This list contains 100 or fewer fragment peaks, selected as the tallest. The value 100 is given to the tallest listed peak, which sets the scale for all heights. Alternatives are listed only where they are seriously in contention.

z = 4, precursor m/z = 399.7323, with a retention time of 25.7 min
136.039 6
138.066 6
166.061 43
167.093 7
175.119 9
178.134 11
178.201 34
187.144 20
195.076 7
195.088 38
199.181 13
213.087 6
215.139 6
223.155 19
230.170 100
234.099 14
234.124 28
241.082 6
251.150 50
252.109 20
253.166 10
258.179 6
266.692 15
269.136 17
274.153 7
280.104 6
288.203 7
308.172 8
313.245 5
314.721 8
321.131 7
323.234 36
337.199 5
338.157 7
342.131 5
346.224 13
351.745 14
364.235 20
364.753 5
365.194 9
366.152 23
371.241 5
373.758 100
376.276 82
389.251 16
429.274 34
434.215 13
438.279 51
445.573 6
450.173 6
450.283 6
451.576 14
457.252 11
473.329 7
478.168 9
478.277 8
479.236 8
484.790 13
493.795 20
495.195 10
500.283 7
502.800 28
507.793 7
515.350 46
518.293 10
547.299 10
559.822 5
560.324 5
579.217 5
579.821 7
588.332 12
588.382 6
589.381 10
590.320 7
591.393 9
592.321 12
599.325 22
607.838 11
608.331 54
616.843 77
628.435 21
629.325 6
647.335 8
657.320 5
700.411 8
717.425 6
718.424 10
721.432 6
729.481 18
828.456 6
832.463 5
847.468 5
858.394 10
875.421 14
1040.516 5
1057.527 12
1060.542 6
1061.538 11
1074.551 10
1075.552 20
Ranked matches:
* LIHGGNEETLRK[TMT6plex] [near certain]
PTMs: a TMT 6/10/11-plex tag on K12 | Precursor error: +0.4 ppm | Explained intensity: 63% | Protein: Carnitine O-palmitoyltransferase 2, mitochondrial (Cpt2, P52825) | Species: Mus musculus | Precursor neutral mass: 1594.900 Da | Residues whose order the peaks leave open: none
Marked peaks: 376.28 y1 +K[TMT6plex], 266.69 y2++ +R, 323.23 y3++ +L, 373.76 y4++ +T, 438.28 y5++ +E, 502.80 y6++ +E, 559.82 y7++ +N, 588.33 y8++ +G, 616.84 y9++ +G, 457.25 y10+++ +H, 364.24 b3 +LIH, 478.28 b5 +GG, 592.32 b6 +N, 515.35 y2-NH3, 258.18 y2-NH3++, 628.44 y3-NH3, 314.72 y3-NH3++, 729.48 y4-NH3, 364.75 y4-H2O++, 429.27 y5-H2O++, 493.80 y6-H2O++, 579.82 y8-NH3++, 607.84 y9-H2O++, 608.33 y9-NH3++, 346.22 b3-H2O, 199.18 a2, 450.28 a5, 167.09 int. HG-CO, 187.14 int. TL-CO, 195.09 int. HG, 215.14 int. TL, 223.16 int. IH-CO, 251.15 int. IH, 252.11 int. HGG, 308.17 int. IHG, 365.19 int. IHGG, 366.15 int. HGGN, 371.24 int. TLR, 500.28 int. ETLR, 230.17 intact tag, 560.32 y7++ isotope

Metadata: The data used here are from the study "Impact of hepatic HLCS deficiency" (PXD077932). Derived from Mus musculus. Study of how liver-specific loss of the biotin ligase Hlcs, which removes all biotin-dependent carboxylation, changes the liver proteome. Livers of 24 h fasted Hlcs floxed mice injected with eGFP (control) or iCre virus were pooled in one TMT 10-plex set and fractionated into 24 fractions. The sample: run type: fraction series; material: liver; genotype: Hlcs floxed; time: 24 h fasted; tmt mix: eGFP-injected control and iCre-injected Hlcs liver knockout; fraction: 16. The digesting enzyme was trypsin. Data were collected with HCD fragmentation on Orbitrap Fusion Lumos.